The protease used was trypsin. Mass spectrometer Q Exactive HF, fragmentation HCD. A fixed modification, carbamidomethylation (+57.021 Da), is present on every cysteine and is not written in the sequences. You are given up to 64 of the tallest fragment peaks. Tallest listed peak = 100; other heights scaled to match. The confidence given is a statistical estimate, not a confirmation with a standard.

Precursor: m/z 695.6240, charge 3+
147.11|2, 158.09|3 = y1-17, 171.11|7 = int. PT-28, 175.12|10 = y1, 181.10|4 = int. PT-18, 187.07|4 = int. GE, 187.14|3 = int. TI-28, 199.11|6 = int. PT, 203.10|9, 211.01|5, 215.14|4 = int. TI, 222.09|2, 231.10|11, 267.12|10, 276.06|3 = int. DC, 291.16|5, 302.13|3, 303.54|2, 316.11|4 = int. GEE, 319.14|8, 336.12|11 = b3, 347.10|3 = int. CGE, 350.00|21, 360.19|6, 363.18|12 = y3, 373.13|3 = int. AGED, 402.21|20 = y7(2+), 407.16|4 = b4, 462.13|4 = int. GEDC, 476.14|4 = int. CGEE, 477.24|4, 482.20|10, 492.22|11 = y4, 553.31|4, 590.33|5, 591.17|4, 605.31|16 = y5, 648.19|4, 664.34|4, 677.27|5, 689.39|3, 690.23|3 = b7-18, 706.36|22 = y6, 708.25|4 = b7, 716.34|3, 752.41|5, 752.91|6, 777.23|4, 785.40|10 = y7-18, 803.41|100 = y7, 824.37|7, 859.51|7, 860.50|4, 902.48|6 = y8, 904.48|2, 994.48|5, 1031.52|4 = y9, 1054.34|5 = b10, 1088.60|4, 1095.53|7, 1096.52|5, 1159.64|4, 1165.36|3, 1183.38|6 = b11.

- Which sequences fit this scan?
  1. DGYAGEDCGEEVPTIEGMR (99%)

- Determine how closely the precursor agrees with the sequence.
  Calculated m/z: 695.6227; error: +1.9 ppm.

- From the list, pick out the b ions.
  b3, b4, b7, b10 and b11.